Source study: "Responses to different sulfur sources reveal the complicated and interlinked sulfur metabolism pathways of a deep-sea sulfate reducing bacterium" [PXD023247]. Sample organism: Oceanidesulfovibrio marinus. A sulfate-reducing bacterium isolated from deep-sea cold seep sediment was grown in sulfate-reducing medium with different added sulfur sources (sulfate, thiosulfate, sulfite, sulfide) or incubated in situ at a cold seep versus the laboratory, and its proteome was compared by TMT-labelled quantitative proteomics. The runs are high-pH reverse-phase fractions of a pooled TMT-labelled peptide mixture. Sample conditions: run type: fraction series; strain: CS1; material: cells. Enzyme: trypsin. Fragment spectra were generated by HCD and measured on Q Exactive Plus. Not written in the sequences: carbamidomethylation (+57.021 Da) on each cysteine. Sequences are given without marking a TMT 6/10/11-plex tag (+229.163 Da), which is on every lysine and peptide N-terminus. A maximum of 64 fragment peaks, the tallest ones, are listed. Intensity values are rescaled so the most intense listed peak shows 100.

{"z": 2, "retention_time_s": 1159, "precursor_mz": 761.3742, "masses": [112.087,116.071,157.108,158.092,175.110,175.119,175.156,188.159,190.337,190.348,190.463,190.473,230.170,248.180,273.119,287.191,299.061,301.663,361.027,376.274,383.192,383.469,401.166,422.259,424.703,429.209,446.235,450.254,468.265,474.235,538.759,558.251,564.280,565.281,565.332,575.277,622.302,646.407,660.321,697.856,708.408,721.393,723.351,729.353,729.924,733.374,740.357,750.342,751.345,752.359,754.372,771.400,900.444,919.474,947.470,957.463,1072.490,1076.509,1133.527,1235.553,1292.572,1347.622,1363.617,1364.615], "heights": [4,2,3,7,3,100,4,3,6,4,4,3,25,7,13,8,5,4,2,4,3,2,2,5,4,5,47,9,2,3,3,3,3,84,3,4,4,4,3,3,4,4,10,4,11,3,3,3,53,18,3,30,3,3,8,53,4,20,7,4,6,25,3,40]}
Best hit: GYDGEPVEGVDR
Match confidence: 0.99
PTMs: only the fixed ones; Elemental formula: C62[13C]4H101N16[15N]O24; Precursor mass error: +1.9 ppm; Backbone bonds with an ion: 9 of 11; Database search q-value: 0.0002
Peak labels: 112.087 R-NH3 immonium, 157.108 y1-H2O, 158.092 y1-NH3, 175.119 y1, 230.170 intact tag, 273.119 y2-NH3, 287.191 b1, 383.192 internal-GEPV, 401.166 internal-EGVD, 422.259 a2, 429.209 y4-NH3, 446.235 y4, 450.254 b2, 558.251 y5-NH3, 565.281 b3, 575.277 y5, 622.302 b4, 723.351 a5, 751.345 b5, 754.372 y7-NH3, 771.400 y7, 900.444 y8, 919.474 a7, 947.470 b7, 957.463 y9, 1072.490 y10, 1076.509 b8, 1133.527 b9, 1235.553 y11, 1347.622 b11